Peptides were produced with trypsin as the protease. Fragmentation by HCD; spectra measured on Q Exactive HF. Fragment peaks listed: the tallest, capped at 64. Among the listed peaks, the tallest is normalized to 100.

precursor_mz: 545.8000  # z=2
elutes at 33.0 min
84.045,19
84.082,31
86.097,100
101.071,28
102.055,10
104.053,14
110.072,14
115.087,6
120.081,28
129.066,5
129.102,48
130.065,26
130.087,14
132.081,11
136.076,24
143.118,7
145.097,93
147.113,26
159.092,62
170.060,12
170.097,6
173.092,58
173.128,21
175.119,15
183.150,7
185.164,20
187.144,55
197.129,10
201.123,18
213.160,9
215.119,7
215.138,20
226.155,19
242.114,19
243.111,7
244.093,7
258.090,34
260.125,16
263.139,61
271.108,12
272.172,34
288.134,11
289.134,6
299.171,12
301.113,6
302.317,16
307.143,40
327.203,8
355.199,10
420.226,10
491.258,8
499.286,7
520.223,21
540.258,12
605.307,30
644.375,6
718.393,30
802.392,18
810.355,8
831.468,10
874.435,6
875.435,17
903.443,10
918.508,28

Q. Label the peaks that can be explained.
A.
y1 +K	147.11
y2 +C[+57.0215]	307.14
y3 +I	420.23
y4 +A	491.26
y5 +N	605.31
y6 +I	718.39
y7 +L	831.47
y8 +S	918.51
b2 +TA	173.09
b3 +S	260.13
y1-H2O	129.10
y1-NH3	130.09
y2-H2O	289.13
b3-H2O	242.11
b4-H2O	355.20
a2	145.10
internal INA	299.17
Imm-K-NH3	84.08
Imm-L/I	86.10

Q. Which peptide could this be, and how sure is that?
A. TASLINAIC[+57.0215]K - very strong, 99%

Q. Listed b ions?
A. b2 and b3.

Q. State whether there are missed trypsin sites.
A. None were missed.

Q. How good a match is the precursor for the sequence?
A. By calculation the m/z is 545.7999, which means an error of +0.2 ppm.

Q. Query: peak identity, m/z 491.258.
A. The peak at m/z 491.258 is the ion y4, which here means the last 4 residues (AICK), charge 1+.